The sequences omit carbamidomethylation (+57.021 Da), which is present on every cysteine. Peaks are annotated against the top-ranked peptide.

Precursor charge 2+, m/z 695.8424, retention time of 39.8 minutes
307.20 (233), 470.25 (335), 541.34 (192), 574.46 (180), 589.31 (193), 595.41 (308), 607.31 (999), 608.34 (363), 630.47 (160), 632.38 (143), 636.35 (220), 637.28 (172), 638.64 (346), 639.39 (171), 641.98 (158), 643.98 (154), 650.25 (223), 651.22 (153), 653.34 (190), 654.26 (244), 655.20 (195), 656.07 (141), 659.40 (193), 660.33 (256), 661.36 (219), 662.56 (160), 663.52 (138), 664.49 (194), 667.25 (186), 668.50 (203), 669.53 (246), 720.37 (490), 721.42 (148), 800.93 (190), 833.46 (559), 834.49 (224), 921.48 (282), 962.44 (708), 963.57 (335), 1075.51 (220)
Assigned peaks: 307.20 = y2 +CK; 470.25 = y3 +Y; 607.31 = y4 +H; 720.37 = y5 +I; 833.46 = y6 +L; 962.44 = y7 +E; 1075.51 = y8 +L; 595.41 = y9++ +N; 921.48 = b8; 589.31 = y4-H2O; 541.34 = b5-NH3; 653.34 = b6-H2O; 654.26 = b6-NH3; 608.34 = y4 isotope; 721.42 = y5 isotope; 834.49 = y6 isotope; 963.57 = y7 isotope
ID: NSNLELIHYCK
Match probability: 99%
Modifications: only the fixed ones; Molecular formula: C60H95N17O19S; Theoretical neutral mass: 1389.6711 Da; Error: -0.6 ppm; Stretches of unproven order: N1-S2, C10-K11

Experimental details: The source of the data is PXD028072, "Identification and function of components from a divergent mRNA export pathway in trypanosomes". The sample comes from Trypanosoma cruzi Dm28c. enzyme=trypsin. Acquired on LTQ Orbitrap XL ETD. MS2 resolution: low (0.5 m/z tolerance).